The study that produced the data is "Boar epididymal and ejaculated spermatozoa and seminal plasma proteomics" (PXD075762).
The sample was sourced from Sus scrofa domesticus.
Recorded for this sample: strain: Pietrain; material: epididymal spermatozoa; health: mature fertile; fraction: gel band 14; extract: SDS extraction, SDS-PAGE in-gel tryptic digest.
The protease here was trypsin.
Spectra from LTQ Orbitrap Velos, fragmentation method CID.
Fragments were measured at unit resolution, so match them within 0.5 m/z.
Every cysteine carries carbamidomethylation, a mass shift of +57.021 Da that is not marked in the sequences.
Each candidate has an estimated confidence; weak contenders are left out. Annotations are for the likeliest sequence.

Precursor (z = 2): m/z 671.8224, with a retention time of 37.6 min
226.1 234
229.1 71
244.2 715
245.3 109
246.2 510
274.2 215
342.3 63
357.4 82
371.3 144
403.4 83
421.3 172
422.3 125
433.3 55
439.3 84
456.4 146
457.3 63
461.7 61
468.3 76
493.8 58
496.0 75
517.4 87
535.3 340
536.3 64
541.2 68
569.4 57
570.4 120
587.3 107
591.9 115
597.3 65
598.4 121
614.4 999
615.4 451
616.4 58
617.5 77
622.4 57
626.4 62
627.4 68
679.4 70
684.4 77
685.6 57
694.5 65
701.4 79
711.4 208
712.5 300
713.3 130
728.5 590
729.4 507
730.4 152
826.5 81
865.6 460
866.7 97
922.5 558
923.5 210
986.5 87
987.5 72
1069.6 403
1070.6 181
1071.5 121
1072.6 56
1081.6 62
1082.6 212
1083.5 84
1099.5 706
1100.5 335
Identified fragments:
y2-H2O+: 226.1
y2+: 244.2
a2+: 246.2
b2+: 274.2
y3+: 357.4
b3-H2O+: 403.4
b3+: 421.3
y7++: 433.3
b8++: 493.8
y4+: 517.4
y9++: 535.3
a5+: 587.3
y10++: 591.9
y5+: 614.4
a6+: 701.4
y6-NH3+ or b6-H2O+: 711.4
y6+: 728.5
b7+: 826.5
y7+: 865.6
y7+ M+1: 866.7
y8+: 922.5
y8+ M+1: 923.5
b8+: 986.5
y9+: 1069.6
y9+ M+1: 1070.6
b9-H2O+: 1081.6
b9-NH3+: 1082.6
b9-NH3+ M+1: 1083.5
b9+: 1099.5
b9+ M+1: 1100.5
Shortlist:
  CLFGHNPCLPK [almost certain, 99%]
Modifications: only the fixed ones; Chemical formula: C59H91N17O15S2; Mass error: -1.5 ppm; Residues the ladder does not order: P10-K11